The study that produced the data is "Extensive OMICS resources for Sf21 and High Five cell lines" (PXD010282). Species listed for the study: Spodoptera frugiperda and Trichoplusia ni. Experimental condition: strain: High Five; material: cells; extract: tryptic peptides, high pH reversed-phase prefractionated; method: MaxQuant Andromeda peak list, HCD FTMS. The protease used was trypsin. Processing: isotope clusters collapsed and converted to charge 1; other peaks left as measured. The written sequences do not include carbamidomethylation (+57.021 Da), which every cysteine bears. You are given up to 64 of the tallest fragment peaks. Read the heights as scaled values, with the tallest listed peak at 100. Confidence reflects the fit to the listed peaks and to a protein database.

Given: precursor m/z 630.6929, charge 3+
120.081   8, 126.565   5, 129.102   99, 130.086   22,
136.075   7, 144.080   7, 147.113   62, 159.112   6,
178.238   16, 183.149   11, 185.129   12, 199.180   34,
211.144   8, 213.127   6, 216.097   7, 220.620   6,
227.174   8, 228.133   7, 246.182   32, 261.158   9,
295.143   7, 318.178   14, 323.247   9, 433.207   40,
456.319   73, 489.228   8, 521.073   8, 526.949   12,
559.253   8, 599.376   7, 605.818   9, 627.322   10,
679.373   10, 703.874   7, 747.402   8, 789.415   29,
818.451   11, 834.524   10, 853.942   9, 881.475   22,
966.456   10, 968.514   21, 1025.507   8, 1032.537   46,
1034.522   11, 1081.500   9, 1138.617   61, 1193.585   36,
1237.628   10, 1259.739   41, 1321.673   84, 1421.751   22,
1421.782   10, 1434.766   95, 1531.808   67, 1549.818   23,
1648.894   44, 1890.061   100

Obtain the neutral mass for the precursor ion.
1889.057 Da, the result of (m/z minus 1.00728) times 3.

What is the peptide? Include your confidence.
KLVQALCNEHQIPLVK
P(correct): 99%

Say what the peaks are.
- 147.113: y1
- 246.182: y2
- 456.319: y4
- 834.524: y7
- 1237.628: y10
- 1421.751: y12
- 1549.818: y13
- 1648.894: y14
- 1321.673: b11
- 1434.766: b12
- 1531.808: b13
- 129.102: y1-H2O
- 130.086: y1-NH3
- 323.247: b3-H2O
- 1890.061: p
- 183.149: int. IP-CO
- 185.129: int. AL
- 211.144: int. IP
- 228.133: int. VQ

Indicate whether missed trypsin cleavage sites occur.
Total missed: 1 (after K1).

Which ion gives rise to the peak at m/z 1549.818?
The m/z 1549.818 peak is y13, meaning the last 13 residues (QALCNEHQIPLVK), charge 1+.

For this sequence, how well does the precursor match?
That is an error of +0.6 ppm, since the calculated m/z is 630.6925.

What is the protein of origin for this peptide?
40S ribosomal protein S12 (SFRICE_002296, A0A2H1WRS6, Spodoptera frugiperda), residues 89 to 104 (other genes whose proteins hold it: 2).